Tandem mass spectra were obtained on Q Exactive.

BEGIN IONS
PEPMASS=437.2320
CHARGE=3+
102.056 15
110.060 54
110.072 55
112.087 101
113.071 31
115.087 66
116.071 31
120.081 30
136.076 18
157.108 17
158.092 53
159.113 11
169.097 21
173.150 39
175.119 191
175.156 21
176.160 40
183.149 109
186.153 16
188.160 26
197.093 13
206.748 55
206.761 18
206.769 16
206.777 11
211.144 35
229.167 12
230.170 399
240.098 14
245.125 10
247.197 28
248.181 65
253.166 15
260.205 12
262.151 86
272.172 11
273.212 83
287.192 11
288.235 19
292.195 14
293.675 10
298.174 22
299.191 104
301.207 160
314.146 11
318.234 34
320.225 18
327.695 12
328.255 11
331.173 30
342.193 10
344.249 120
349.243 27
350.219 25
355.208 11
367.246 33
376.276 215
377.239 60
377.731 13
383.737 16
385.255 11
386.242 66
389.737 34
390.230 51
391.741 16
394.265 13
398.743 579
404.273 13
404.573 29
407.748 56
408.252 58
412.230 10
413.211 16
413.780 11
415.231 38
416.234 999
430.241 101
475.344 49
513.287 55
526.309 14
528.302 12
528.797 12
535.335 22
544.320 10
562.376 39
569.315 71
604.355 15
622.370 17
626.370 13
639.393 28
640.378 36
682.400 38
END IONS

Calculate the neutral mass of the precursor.
Taking the proton mass 1.00728 off the m/z and then multiplying by 3 gives 1308.674 Da.

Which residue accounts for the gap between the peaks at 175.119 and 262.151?
The gap is 87.032, which matches serine (S), residue mass 87.032.

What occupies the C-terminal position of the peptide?
R, that is, arginine.

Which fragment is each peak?
416.23 -> b2, 398.74 -> y7-H3PO4²⁺, 230.17 -> cleaved tag, 175.12 -> y1, 301.21 -> b1, 183.15 -> int. PL-CO, 430.24 -> y4-H3PO4, 112.09 -> imm R-NH3, 262.15 -> y2, 273.21 -> a1, 513.29 -> b3, 158.09 -> y1-NH3, 211.14 -> int. PL, 367.25 -> int. PLR, 331.17 -> y3-H3PO4, 404.57 -> precursor-H3PO4³⁺, 350.22 -> y6-H3PO4²⁺, 157.11 -> y1-H2O, 391.74 -> b5²⁺, 626.37 -> b4, 245.13 -> y2-NH3, 293.68 -> y5-H3PO4²⁺

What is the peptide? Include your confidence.
[TMT6plex]-ADPLRVS[Phospho]SR (high, 95%)